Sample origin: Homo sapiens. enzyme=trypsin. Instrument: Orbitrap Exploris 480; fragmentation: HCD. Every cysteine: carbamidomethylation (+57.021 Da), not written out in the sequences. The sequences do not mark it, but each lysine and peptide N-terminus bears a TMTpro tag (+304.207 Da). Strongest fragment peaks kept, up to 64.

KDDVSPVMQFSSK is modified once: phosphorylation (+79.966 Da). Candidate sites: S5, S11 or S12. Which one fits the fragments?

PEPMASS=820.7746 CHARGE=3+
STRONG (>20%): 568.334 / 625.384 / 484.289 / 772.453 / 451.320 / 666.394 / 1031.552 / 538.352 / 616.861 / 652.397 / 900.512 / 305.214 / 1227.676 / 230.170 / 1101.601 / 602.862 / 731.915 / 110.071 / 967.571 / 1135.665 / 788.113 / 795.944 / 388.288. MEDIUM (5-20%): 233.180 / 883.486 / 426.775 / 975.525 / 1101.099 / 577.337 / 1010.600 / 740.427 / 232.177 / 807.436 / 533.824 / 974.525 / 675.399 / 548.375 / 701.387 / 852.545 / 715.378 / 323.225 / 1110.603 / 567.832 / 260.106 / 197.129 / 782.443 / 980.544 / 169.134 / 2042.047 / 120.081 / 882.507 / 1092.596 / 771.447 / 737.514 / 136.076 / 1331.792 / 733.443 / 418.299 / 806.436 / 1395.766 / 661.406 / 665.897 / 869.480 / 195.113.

The peptide is KDDVS[Phospho]PVMQFSSK, with the modification on S5. Judged by y3 at 625.384, y4 at 772.453 and y6 at 1031.552, the fit is to S5 and not to S11. A modification at S5 accounts for y3 at 625.384, y4 at 772.453 and y6 at 1031.552, whereas one at S12 does not.

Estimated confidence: almost certain, 99%
Matched peaks:
- Imm-F, 120.081
- int PV-CO, 169.134
- int PV, 197.129
- int MQ, 260.106
- tag ion, 305.214
- b2^2, 426.775
- y1, 451.320
- b3^2, 484.289
- b4^2, 533.824
- y2, 538.352
- b5-H3PO4^2, 568.334
- b6-H3PO4^2, 616.861
- y3, 625.384
- b7-H3PO4^2, 666.394
- b7^2, 715.378
- b8-H3PO4^2, 731.915
- b1, 737.514
- y4, 772.453
- p-H3PO4^3, 788.113
- b9-H3PO4^2, 795.944
- b2, 852.545
- b10-H3PO4^2, 869.480
- y5-H2O, 882.507
- y5-NH3, 883.486
- y5, 900.512
- b3, 967.571
- y6, 1031.552
- b5-H3PO4, 1135.665
- y8, 1227.676
- b7-H3PO4, 1331.792
- y10-H3PO4, 1395.766